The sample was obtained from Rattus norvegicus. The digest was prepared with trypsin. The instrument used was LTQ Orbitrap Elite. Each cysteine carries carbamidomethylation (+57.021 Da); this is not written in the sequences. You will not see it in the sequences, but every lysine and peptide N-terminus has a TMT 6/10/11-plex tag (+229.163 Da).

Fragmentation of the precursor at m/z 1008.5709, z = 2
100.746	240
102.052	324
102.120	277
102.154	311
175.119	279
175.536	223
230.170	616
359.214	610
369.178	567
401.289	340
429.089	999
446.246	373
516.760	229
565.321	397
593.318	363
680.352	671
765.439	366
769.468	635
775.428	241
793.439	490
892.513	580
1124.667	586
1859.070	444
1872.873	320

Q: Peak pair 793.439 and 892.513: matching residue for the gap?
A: The distance between the peaks is 99.074, which fits the residue mass of valine (V), 99.068.

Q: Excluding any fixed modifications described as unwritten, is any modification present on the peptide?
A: No reportable modification.

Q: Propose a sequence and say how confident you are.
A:
  ESFSLVQVQPGVDIIR (confidence 99%)

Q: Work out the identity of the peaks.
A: 175.119 = y1 +R; 401.289 = y3 +II; 769.468 = y7; 1124.667 = y10 +QVQ; 359.214 = b1 +E; 446.246 = b2 +S; 593.318 = b3 +F; 680.352 = b4 +S; 793.439 = b5 +L; 892.513 = b6 +V; 775.428 = b5-18; 565.321 = a3; 765.439 = a5; 369.178 = internal PGVD; 230.170 = cleaved tag

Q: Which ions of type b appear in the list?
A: b1, b2, b3, b4, b5 and b6.

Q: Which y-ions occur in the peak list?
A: y1, y3, y7 and y10.

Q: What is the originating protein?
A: Large proline-rich protein BAG6 (Bag6, Q6MG49), residues 835 to 850; it is shared, with other genes numbering 1.

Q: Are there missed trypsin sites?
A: No missed cleavages.